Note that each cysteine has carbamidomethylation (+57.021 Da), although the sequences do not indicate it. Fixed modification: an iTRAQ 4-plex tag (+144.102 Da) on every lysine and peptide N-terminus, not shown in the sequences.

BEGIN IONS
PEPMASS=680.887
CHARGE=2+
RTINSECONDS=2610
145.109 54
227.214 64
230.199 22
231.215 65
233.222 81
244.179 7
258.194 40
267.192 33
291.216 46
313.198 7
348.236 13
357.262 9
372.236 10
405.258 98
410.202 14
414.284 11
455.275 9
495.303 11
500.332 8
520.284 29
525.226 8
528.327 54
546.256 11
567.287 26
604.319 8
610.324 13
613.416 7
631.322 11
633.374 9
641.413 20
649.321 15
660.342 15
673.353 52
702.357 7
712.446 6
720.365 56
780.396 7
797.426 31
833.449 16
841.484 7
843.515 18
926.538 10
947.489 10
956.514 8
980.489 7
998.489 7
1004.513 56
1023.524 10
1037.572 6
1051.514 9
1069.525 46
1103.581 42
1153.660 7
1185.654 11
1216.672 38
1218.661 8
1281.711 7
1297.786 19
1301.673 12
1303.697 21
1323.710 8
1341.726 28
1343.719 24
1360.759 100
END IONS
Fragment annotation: 1360.759 precursor, 405.258 y(3), 1004.513 y(9), 720.365 y(6), 145.109 whole tag, 528.327 b(4), 291.216 y(1), 1103.581 y(10), 258.194 b(1), 520.284 y(4), 230.199 a(1), 641.413 b(5), 833.449 y(7), 649.321 y(5), 348.236 y(2), 631.322 y(5)-H2O, 414.284 b(3), 947.489 y(8), 357.262 b(2), 956.514 b(8), 500.332 a(4), 613.416 a(5), 702.357 y(6)-H2O, 841.484 b(7), 712.446 b(6)
Potential peptides:
1. LVGNIAEDGGK [near certain]
Modifications: only the fixed ones | Intensity explained: 49% | Bonds covered: 10 of 10 | Neutral mass: 1359.759 Da

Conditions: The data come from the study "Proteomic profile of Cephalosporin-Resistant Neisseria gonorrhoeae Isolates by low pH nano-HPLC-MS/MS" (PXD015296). Sample origin: Neisseria gonorrhoeae. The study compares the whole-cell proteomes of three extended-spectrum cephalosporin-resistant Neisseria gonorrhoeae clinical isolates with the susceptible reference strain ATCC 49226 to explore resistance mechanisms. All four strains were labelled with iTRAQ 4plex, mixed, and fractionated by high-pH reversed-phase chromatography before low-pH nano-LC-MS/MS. Experimental condition: material: cells; medium: GC agar; time: 20 h growth; extract: whole-cell lysate, tryptic peptides; itraq channels: reference strain ATCC 49226 (114) and three cephalosporin-resistant clinical isolates (115, 116, 117). The peptides result from digestion with trypsin. Instrument used: Q Exactive.